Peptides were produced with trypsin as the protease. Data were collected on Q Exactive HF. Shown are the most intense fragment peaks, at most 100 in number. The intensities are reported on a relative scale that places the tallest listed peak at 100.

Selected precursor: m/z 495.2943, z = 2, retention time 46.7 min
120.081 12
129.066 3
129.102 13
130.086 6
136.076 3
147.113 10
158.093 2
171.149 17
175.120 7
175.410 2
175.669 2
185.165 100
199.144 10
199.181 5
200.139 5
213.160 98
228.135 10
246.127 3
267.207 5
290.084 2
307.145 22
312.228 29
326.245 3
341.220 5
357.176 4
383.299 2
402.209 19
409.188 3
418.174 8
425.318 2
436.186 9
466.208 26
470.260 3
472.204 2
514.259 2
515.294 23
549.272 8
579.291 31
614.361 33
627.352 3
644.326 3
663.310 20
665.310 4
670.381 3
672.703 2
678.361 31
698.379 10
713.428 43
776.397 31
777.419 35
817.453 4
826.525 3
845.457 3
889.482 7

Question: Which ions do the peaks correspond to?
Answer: 175.120: y1; 409.188: y3; 466.208: y4; 579.291: y5; 678.361: y6; 213.160: b2; 312.228: b3; 158.093: y1-NH3; 402.209: y4-CH4SO; 515.294: y5-CH4SO; 614.361: y6-CH4SO; 713.428: y7-CH4SO; 185.165: a2; 171.149: int. VV-CO; 199.144: int. VV

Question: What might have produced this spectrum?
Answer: VLVVLGSM[Oxidation]R, 99%

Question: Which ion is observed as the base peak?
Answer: Peak m/z 185.165 -> a2: the first 2 residues (VL), charge 1+, minus CO.